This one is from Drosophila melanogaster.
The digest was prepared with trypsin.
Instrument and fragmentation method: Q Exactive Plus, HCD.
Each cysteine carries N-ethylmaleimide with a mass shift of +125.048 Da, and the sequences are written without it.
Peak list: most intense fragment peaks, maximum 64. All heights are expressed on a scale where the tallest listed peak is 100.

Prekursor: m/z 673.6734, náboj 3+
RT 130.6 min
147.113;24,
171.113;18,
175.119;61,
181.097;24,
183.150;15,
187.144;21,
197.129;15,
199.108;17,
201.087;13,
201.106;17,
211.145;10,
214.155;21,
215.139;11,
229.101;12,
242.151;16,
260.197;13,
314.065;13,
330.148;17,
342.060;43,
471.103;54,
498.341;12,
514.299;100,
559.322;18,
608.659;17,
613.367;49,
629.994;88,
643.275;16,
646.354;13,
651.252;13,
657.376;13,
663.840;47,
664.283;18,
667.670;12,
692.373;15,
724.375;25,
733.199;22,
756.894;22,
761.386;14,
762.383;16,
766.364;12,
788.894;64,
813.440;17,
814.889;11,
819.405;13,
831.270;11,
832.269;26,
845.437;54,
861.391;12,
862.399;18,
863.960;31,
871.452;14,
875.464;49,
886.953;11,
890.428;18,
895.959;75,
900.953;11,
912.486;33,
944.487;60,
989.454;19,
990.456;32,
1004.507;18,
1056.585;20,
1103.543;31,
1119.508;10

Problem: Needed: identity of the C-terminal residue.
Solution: Lysine, K.

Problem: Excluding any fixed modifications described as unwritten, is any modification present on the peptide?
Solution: Yes. What should be reported: oxidation on M13.

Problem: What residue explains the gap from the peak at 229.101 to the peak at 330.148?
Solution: It works out to 101.047, which fits threonine (T) (residue mass 101.048).

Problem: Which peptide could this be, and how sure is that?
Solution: MPTIEYLQDRDHM[Oxidation]IIK
P(correct): 99%

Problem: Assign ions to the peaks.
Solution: 147.113 (y1) | 260.197 (y2) | 187.144 (y3^2) | 657.376 (y5) | 724.375 (y11^2) | 788.894 (y12^2) | 845.437 (y13^2) | 895.959 (y14^2) | 944.487 (y15^2) | 629.994 (y15^3) | 229.101 (b2) | 330.148 (b3) | 692.373 (y11-64^2) | 756.894 (y12-64^2) | 813.440 (y13-64^2) | 863.960 (y14-64^2) | 886.953 (y14-18^2) | 912.486 (y15-64^2) | 201.106 (a2) | 667.670 (precursor-18^3)